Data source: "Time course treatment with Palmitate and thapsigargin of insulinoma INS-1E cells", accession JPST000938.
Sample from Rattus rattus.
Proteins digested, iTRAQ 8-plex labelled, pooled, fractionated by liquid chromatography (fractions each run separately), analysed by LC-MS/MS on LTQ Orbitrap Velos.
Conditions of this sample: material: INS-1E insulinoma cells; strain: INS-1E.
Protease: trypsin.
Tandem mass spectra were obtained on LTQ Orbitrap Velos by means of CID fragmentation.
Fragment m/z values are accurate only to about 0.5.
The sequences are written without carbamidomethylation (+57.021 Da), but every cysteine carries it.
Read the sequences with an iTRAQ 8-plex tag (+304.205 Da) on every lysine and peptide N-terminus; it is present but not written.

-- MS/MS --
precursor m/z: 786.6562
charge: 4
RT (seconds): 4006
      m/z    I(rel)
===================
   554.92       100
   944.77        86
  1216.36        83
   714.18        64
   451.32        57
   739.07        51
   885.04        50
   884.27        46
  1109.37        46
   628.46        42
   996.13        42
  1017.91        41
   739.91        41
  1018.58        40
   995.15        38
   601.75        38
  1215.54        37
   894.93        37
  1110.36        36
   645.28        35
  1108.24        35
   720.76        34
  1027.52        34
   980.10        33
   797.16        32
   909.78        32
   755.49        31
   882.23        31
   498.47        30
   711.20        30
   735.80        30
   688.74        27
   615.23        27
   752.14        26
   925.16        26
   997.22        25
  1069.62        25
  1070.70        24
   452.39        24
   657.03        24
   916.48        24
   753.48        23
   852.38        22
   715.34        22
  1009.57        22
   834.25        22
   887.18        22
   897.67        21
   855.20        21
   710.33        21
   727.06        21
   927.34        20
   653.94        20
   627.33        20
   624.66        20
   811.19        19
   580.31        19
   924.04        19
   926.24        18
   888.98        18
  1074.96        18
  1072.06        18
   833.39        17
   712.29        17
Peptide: M(+15.99)YVPALIFGQLLTSSNYDDDEK (very strong, 99%)
PTMs: oxidation on M1
Molecular formula: C127[13C]14H219N31[15N]2O45S
Matched intensity: 36%
Backbone bonds with an ion: 16 of 21
Source protein: DNA topoisomerase 2-alpha (Top2a, P41516)
Protein positions: 133-154
Observed mass: 3142.596 Da
Residues the ladder does not order: M1-Y2, N16-Y17
Identified fragments:
  451.32 y1
  580.31 y2
  601.75 y7(2+)
  615.23 b2
  645.28 y8(2+)
  688.74 y9(2+)
  714.18 b3
  715.34 b3 iso1
  811.19 b4
  834.25 b12(2+)
  852.38 y12(2+)
  882.23 b5
  884.27 b13(2+)
  916.48 y13(2+)
  925.16 y5
  926.24 y5 iso1
  944.77 y14(2+)
  995.15 b6
  1018.58 y15(2+)
  1074.96 y16(2+)
  1108.24 b7
  1215.54 y19(2+)